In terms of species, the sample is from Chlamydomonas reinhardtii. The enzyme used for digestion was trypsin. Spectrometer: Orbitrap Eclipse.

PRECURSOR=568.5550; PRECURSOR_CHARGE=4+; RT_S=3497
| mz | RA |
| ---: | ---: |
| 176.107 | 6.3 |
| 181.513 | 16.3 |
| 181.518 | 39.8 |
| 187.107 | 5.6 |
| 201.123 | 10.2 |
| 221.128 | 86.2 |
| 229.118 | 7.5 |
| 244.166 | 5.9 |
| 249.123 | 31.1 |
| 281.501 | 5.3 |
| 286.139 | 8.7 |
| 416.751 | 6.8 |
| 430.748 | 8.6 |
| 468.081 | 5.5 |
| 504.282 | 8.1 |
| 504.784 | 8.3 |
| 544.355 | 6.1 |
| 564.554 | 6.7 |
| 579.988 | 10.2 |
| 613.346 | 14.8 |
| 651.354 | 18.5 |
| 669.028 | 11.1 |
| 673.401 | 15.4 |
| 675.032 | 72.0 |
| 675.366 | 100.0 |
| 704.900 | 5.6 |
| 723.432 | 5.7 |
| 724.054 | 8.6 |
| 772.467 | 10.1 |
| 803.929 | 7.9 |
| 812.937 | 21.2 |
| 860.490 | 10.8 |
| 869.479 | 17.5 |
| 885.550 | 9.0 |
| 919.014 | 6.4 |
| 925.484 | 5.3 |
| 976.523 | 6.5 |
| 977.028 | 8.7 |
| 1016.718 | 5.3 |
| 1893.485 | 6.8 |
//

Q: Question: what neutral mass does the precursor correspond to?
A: That works out to 2270.191 Da: (m/z − 1.00728) × 4.

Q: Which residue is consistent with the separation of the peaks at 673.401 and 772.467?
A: Observed difference: 99.066. Matching residue: valine (V). Residue mass: 99.068.

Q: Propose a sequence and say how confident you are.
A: TFADVLTDHEKELVEQLKR, probability 99%

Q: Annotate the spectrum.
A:
| m/z | ion |
|---|---|
| 544.355 | y4 |
| 673.401 | y5 |
| 772.467 | y6 |
| 885.550 | y7 |
| 704.900 | y11++ |
| 812.937 | y13++ |
| 869.479 | y14++ |
| 579.988 | y14+++ |
| 919.014 | y15++ |
| 976.523 | y16++ |
| 651.354 | y16+++ |
| 675.032 | y17+++ |
| 724.054 | y18+++ |
| 249.123 | b2 |
| 803.929 | y13-H2O++ |
| 221.128 | a2 |
| 201.123 | VE-CO internal |
| 229.118 | VE internal |
| 286.139 | ADV internal |
| 675.366 | y17+++ 13C |
| 977.028 | y16++ 13C |

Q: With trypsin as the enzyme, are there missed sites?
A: Missed after K11 and K18; count 2.

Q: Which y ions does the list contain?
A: y4, y5, y6, y7, y11, y13, y14, y15, y16, y17 and y18.

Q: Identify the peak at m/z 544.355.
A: The peak at m/z 544.355 is the ion y4, which here means the last 4 residues (QLKR), charge 1+.

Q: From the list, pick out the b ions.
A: b2.